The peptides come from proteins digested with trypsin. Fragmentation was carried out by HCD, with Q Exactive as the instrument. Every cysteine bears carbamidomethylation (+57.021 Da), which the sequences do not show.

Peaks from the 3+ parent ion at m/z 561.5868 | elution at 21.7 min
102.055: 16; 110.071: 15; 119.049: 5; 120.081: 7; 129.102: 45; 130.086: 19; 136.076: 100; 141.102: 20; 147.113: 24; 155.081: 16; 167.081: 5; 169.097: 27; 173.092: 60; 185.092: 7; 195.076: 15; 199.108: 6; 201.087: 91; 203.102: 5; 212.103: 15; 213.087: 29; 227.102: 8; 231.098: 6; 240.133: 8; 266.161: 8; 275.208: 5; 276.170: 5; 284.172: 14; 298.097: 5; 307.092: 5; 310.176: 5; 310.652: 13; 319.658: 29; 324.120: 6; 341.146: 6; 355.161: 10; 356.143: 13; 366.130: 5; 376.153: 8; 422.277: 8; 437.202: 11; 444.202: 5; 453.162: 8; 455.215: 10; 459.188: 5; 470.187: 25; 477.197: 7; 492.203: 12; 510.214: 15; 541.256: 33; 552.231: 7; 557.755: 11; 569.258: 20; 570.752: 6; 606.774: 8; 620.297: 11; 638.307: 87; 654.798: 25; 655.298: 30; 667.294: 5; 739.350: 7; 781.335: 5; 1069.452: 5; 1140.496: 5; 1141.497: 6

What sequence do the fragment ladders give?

With a charge of 3+, the precursor at m/z 561.5868 amounts to 1681.739 Da as a neutral molecule.

The y ions, taken from the C-terminus, build up from water plus a proton (19.018):
y1 147.113: +128.095 = K
y2 284.172: +137.059 = H
y3 444.202: +160.030 = C(+57.02)
y4 541.256: +97.054 = P
y5 638.307: +97.051 = P
y6 739.350: +101.043 = T
Final y -> MH+: 943.40 = residues left unassigned

From a start of one proton (1.007), the b ions read from the N-terminal end:
b2 212.103: +211.096 = tentatively N + P, order unknown
b3 341.146: +129.043 = E
b4 470.187: +129.041 = E
b5 569.258: +99.071 = V
b7 781.335: +212.077 = tentatively D + P, order unknown

Across the two ladders, b 781.335 to the complement of y 739.350: 163.07 = Y

The steps fix [gap 211.096]EEV[gap 212.077]YTPPCHK, where a mass stands for residues that they leave open.

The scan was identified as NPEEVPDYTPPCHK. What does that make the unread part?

211.096 Da is NP, whose residues add up to 211.096.
212.077 Da is PD, whose residues add up to 212.080.
Total: 1681.741 Da calculated, 1681.739 Da from the precursor.

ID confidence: 99%
Peaks accounted for: imm(Y) (136.076) | y5 (638.307) | y1-H2O (129.102) | y4 (541.256) | internal PD (213.087) | y5 2+ (319.658) | b4 (470.187) | y1 (147.113) | b5 (569.258) | y1-NH3 (130.086) | imm(E) (102.055) | b2 (212.103) | imm(H) (110.071) | b2-NH3 (195.076) | y2 (284.172) | internal PEE (356.143) | internal PPCH (492.203) | y9 2+ (557.755) | internal PEEV (455.215) | y2-H2O (266.161) | b4-NH3 (453.162) | internal PDY (376.153) | internal PE (227.102) | internal PD-CO (185.092) | y6 (739.350) | internal PDYT (477.197) | b5-NH3 (552.231) | internal TP (199.108) | b3-NH3 (324.120) | b3 (341.146) | b7 (781.335) | internal CH (298.097) | y3 (444.202) | internal PEEVPD (667.294)